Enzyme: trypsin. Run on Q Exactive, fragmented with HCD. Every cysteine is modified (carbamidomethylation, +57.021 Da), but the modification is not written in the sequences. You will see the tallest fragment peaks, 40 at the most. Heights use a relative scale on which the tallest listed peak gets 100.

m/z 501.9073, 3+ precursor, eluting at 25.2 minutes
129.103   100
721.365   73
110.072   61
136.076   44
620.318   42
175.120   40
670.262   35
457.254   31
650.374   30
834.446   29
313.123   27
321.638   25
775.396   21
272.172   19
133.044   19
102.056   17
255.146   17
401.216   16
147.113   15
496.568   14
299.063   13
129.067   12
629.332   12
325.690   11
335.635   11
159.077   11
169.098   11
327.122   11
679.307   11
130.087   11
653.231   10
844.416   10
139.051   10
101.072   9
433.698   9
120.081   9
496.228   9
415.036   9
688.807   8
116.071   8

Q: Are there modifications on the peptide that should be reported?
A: Negative.

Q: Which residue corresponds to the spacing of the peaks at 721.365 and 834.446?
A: Observed 113.081, residue mass 113.084, matched to leucine or isoleucine (L/I).

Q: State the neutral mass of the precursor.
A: Computed: 1502.700 Da. Method: (m/z − 1.00728) × 3.

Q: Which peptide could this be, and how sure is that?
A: KEDCHLTYGQPR
Certainty: 0.99
Competing matches: none

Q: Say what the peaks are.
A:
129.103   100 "?"
721.365   73 "y6"
110.072   61 "imm(H)"
136.076   44 "imm(Y)"
620.318   42 "y5"
175.120   40 "y1"
670.262   35 "b5"
457.254   31 "y4"
650.374   30 "?"
834.446   29 "y7"
313.123   27 "?"
321.638   25 "?"
775.396   21 "?"
272.172   19 "y2"
133.044   19 "imm(C(cam))"
102.056   17 "imm(E)"
255.146   17 "y2-NH3"
401.216   16 "?"
147.113   15 "?"
496.568   14 "?"
299.063   13 "?"
129.067   12 "?"
629.332   12 "?"
325.690   11 "?"
335.635   11 "b5++"
159.077   11 "?"
169.098   11 "?"
327.122   11 "b5-NH3++"
679.307   11 "y11-H2O++"
130.087   11 "?"
653.231   10 "b5-NH3"
844.416   10 "?"
139.051   10 "?"
101.072   9 "imm(Q)"
433.698   9 "b7-H2O++"
120.081   9 "?"
496.228   9 "p-NH3+++"
415.036   9 "?"
688.807   8 "?"
116.071   8 "?"

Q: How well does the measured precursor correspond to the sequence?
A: Error in ppm: +4.3 (calculated m/z 501.9051).

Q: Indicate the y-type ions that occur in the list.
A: y1, y2, y4, y5, y6 and y7.

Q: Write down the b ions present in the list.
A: b5.